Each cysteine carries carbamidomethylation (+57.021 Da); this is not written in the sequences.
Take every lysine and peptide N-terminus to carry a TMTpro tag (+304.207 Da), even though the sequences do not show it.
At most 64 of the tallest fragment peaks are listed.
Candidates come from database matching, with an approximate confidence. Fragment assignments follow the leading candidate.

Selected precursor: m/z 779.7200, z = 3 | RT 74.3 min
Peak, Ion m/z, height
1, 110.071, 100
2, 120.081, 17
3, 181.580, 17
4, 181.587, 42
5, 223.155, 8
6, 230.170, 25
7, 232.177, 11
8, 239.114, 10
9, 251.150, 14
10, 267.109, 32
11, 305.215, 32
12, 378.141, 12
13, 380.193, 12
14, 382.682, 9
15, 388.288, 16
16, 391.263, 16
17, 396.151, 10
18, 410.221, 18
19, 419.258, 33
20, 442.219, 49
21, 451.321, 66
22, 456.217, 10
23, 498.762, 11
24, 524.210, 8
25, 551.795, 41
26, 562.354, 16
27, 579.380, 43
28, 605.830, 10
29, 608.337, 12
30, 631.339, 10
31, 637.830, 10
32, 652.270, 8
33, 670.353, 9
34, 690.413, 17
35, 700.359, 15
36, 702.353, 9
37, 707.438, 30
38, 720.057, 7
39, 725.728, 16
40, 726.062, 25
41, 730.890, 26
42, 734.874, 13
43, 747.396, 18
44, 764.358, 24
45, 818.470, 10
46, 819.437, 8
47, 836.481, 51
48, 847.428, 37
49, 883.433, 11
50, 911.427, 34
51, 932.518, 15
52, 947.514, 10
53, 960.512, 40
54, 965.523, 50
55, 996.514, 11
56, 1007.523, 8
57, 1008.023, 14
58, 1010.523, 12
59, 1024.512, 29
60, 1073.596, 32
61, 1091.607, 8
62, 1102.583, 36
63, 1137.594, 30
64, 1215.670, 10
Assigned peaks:
- 451.32: y1 +K
- 579.38: y2 +Q
- 707.44: y3 +Q
- 836.48: y4 +E
- 965.52: y5 +E
- 1102.58: y6 +H
- 551.80: y6++
- 1215.67: y7 +I
- 608.34: y7++
- 419.26: b1 +N
- 562.35: y2-NH3
- 690.41: y3-NH3
- 818.47: y4-H2O
- 947.51: y5-H2O
- 631.34: b3-CH4SO
- 764.36: b4-H3PO4
- 911.43: b5-H3PO4
- 1024.51: b6-H3PO4
- 1137.59: b7-H3PO4
- 637.83: b8-H3PO4++
- 702.35: b9-H3PO4++
- 391.26: a1
- 223.16: int. IH-CO
- 239.11: int. HE-CO
- 251.15: int. IH
- 267.11: int. HE
- 378.14: int. HEE-H2O
- 380.19: int. IHE
- 396.15: int. HEE
- 524.21: int. HEEQ
- 110.07: Imm-H
- 120.08: Imm-F
- 305.22: intact tag
ID: NM[Oxidation]ES[Phospho]FIIHEEQQK
Probability: 99%
Modified residues: oxidation on M2 and phosphorylation on S4
Chemical formula: C86[13C]14H160N21[15N]4O34PS
Calculated mass: 2336.1369 Da
Precursor mass error: +0.5 ppm
Share of listed intensity explained: 60%
Precursor neutral mass: 2336.138 Da

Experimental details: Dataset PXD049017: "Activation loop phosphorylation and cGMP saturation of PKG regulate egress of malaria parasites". The sample was obtained from Plasmodium falciparum 3D7. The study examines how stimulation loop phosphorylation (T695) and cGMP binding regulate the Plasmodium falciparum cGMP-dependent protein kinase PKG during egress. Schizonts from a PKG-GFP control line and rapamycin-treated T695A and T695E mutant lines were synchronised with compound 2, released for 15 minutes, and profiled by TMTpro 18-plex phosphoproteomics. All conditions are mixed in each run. Digestion of the proteins employed trypsin. Measured on Orbitrap Eclipse (HCD).